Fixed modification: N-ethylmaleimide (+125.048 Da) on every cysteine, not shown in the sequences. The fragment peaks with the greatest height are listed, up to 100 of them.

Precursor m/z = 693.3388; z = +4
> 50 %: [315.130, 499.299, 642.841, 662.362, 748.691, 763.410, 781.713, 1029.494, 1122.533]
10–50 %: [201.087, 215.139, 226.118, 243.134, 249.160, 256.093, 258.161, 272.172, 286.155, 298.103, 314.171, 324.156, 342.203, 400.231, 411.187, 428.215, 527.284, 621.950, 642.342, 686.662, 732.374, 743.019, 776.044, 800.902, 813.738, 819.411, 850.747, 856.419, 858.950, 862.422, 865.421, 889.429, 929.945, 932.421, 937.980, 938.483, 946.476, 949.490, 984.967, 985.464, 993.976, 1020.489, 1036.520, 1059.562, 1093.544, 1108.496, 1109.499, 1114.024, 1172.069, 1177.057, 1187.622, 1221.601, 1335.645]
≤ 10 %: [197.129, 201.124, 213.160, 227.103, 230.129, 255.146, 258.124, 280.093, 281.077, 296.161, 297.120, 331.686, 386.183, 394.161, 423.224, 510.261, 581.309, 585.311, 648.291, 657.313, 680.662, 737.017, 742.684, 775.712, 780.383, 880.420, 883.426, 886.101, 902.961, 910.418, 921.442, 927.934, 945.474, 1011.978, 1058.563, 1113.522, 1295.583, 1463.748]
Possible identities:
#1 NAELVWAQEEHKNQGSWTYVQPR (prob. 99%)
Mods: none
Molecular formula: C123H180N36O38
Error: +0.1 ppm
Matched intensity: 72%
Backbone bonds with an ion: 21 of 22
Species: Drosophila melanogaster
Measured neutral mass: 2769.326 Da
Annotated peaks:
int(AE) 201.09
int(LV) 213.16
int(EL-CO) 215.14
int(QP) 226.12
int(WA-CO) 230.13
int(EL) 243.13
y(2)-NH3 255.15
int(WA) 258.12
int(VW-CO) 258.16
y(2) 272.17
int(VW) 286.16
int(AEL-H2O) 296.16
b(3)-H2O 297.12
b(3)-NH3 298.10
int(AEL) 314.17
b(3) 315.13
y(5)++ 331.69
int(ELV) 342.20
int(WAQ) 386.18
y(3) 400.23
b(4)-NH3 411.19
b(4) 428.22
y(4) 499.30
b(5)-NH3 510.26
b(5) 527.28
y(5) 662.36
y(17)+++ 686.66
y(12)++ 732.37
y(18)+++ 748.69
y(6) 763.41
y(19)+++ 781.71
y(13)++ 800.90
y(20)+++ 819.41
y(14)-H2O++ 856.42
y(21)+++ 862.42
y(14)++ 865.42
y(22)+++ 886.10
y(15)++ 929.95
y(7) 949.49
y(16)-H2O++ 984.97
y(16)-NH3++ 985.46
y(16)++ 993.98
y(17)-H2O++ 1020.49
y(17)++ 1029.49
y(8) 1036.52
y(9) 1093.54
y(18)-H2O++ 1113.52
y(18)-NH3++ 1114.02
y(18)++ 1122.53
y(19)++ 1172.07
b(20)-H2O++ 1177.06
y(10) 1221.60
y(11) 1335.65
y(12) 1463.75

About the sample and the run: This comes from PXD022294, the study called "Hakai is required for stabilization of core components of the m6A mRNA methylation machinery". Taxon: Drosophila melanogaster. The sample: strain: S2R+; material: cells; genotype: control knockdown (lacZ dsRNA). The proteins underwent trypsin digestion. Data were collected with HCD fragmentation on Q Exactive Plus.